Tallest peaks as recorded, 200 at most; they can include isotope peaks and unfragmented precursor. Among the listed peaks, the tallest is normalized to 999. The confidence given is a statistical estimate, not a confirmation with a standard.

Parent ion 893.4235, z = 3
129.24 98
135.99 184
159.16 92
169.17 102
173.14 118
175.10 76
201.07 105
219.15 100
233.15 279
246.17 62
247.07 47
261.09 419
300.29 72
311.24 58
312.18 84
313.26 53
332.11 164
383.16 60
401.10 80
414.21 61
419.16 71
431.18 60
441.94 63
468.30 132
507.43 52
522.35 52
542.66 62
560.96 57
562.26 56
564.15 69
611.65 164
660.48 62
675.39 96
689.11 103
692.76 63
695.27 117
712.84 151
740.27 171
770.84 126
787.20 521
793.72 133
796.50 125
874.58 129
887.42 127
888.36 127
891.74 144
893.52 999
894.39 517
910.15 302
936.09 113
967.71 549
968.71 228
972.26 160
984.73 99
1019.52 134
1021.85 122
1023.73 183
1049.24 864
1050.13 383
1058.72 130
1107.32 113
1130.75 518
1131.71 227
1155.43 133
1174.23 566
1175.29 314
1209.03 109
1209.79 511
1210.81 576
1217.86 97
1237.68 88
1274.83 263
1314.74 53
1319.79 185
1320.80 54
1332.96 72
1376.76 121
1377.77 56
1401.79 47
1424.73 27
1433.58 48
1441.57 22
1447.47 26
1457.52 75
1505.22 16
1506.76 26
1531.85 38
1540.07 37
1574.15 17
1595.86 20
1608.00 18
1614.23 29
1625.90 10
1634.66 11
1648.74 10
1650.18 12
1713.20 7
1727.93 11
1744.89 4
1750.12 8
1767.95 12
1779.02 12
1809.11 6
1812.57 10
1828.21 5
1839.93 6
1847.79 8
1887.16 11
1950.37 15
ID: MEASYYDNIIEQQRLEPEFFR (0.99)
Explained intensity: 38% | Observed mass: 2677.249 Da
Fragment annotation: Imm-Y 135.99, y(1) 175.10, a(2) 233.15, b(2) 261.09, b(3) 332.11, b(4)-18 401.10, b(4) 419.16, b(5)-18 564.15, y(9)^2+ 611.65, y(10)^2+ 675.39, y(5) 695.27, y(11)^2+ 740.27, b(13)^2+ 793.72, y(12)^2+ 796.50, parent-18^3+ 887.42, y(14)^2+ 910.15, y(15)^2+ 967.71, y(16)^2+ 1049.24, y(17)^2+ 1130.75, y(18)^2+ 1174.23, y(19)^2+ 1209.79, b(12) 1457.52

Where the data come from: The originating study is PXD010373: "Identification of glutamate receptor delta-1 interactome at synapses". The biological material was derived from Mus musculus. Sample details: strain: Swiss; material: brain synaptic membrane fraction; time: postnatal day 15; extract: immunoprecipitation, on-bead tryptic digest. Protein cleavage by trypsin. Fragmentation by HCD; spectra measured on Orbitrap Fusion Lumos. Fragment masses are of low resolution, good to about 0.5 m/z.